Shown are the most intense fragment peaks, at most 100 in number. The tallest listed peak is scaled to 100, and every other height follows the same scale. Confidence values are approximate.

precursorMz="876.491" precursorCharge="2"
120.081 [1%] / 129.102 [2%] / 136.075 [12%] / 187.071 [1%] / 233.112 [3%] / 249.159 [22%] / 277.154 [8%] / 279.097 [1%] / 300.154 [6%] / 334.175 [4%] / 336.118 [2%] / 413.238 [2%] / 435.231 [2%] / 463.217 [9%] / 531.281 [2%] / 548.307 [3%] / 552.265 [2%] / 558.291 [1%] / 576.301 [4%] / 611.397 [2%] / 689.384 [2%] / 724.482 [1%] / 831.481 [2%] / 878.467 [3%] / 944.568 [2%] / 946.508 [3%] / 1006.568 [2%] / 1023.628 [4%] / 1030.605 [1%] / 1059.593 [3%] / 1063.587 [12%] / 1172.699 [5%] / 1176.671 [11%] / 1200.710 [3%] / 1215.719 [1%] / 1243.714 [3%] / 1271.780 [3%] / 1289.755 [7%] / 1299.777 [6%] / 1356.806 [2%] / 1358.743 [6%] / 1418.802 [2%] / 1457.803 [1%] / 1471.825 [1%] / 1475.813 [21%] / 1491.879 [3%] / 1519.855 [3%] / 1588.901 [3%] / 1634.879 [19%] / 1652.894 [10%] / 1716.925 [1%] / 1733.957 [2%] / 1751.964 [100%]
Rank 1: YIGEIIGKRGIVGYDV, 0.99
Mods: none | Molecular formula: C81H130N20O23 | Explained intensity: 83% | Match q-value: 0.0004 | Source protein: ATP synthase F(0) complex subunit g, mitochondrial (Atp5mg, Q9CPQ8) | Protein's organism: Mus musculus | Stretches of unproven order: G10-I11
Ion assignments: 1751.964 = parent | 249.159 = a2 | 1475.813 = y14 | 1634.879 = b15 | 1063.587 = y10 | 136.075 = Y immonium | 1176.671 = y11 | 463.217 = b4 | 277.154 = b2 | 1289.755 = y12 | 300.154 = internal IGE | 1299.777 = b12 | 576.301 = b5 | 334.175 = b3 | 1588.901 = y15 | 1200.710 = b11 | 548.307 = a5 | 233.112 = y2 | 1519.855 = b14 | 1271.780 = a12 | 878.467 = y8 | 413.238 = internal IGEI | 1418.802 = y13 | 1356.806 = b13 | 1006.568 = y9 | 336.118 = internal GYD | 552.265 = y5 | 689.384 = b6 | 187.071 = internal GE | 279.097 = internal YD | 1457.803 = y14-H2O | 1030.605 = b9 | 558.291 = b5-H2O

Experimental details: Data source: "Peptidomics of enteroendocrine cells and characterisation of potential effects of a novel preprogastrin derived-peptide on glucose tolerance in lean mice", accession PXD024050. The sample comes from Mus musculus. No protease was added before measurement. The instrument in this experiment was Q Exactive.